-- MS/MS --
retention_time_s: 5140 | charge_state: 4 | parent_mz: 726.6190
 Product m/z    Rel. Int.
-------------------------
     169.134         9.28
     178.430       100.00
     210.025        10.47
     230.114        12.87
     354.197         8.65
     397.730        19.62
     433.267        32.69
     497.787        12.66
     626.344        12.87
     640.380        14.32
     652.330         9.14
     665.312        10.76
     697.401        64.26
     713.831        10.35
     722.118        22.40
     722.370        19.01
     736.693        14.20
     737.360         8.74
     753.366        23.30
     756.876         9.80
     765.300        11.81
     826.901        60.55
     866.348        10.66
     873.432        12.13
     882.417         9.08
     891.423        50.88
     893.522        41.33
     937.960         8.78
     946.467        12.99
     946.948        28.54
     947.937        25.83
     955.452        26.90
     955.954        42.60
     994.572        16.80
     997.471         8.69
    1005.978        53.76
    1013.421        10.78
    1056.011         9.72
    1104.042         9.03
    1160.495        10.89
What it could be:
1) LREQLGPVTQEFW(+15.99)DNLEKETEGLR (0.40)
2) another sequence or form (0.60)
Peak annotations: 230.114 int. TQ, 397.730 b7++, 497.787 b9++, 626.344 b11++, 640.380 b5+, 652.330 y11++, 697.401 b6+, 722.118 precursor-H2O++++, 722.370 precursor-NH3++++, 753.366 y12++, 826.901 y13++, 882.417 y14-H2O++, 891.423 y14++, 893.522 b8+, 946.948 y15-NH3++, 955.452 y15++, 955.954 y15++ M+1, 994.572 b9+, 997.471 y16-NH3++, 1005.978 y16++, 1104.042 y18++

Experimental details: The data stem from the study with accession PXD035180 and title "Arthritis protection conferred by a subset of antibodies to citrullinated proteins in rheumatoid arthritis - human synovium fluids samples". Organism: Homo sapiens. Recorded for this sample: material: synovial fluid, immunoprecipitated; clinical group: rheumatoid arthritis. Digestion was done with trypsin. The instrument in this experiment was Orbitrap Fusion Lumos; ions were fragmented by HCD.